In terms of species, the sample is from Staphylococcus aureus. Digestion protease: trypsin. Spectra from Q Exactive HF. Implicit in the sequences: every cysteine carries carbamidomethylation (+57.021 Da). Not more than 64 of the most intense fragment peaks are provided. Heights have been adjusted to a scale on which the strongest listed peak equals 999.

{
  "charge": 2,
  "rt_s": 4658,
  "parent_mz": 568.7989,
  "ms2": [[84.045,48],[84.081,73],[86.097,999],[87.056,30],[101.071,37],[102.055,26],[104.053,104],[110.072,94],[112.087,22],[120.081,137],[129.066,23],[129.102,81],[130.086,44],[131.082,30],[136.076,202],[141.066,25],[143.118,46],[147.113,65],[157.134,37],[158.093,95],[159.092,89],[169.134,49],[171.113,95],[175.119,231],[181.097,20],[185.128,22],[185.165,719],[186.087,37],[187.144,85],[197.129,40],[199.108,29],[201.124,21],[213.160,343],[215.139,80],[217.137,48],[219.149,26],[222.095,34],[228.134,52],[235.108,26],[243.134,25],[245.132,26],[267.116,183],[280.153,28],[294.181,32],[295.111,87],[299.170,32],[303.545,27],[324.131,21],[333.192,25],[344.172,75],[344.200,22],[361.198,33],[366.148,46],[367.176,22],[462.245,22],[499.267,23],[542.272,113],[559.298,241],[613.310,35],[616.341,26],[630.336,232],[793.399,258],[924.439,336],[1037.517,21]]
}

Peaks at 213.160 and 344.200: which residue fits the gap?
A residue mass of 131.040, that of methionine (M), matches the observed gap of 131.040.

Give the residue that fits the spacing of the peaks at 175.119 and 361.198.
The spacing of 186.079 matches tryptophan (W), whose residue mass is 186.079.

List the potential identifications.
VIMYAPTWR
Est. probability: 99%

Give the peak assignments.
86.097 imm L/I; 185.165 a2; 213.160 b2; 924.439 y7; 793.399 y6; 559.298 y4; 630.336 y5; 175.119 y1; 136.076 imm Y; 267.116 int. MY-CO; 542.272 y4-NH3; 104.053 imm M; 171.113 int. PT-CO; 158.093 y1-NH3; 159.092 imm W; 295.111 int. MY; 344.172 y2-NH3; 217.137 int. IM-CO; 366.148 int. MYA; 613.310 y5-NH3; 361.198 y2; 199.108 int. PT; 280.153 y4++; 235.108 int. YA; 245.132 int. IM; 344.200 b3; 462.245 y3; 112.087 imm R-NH3; 1037.517 y8; 181.097 int. PT-H2O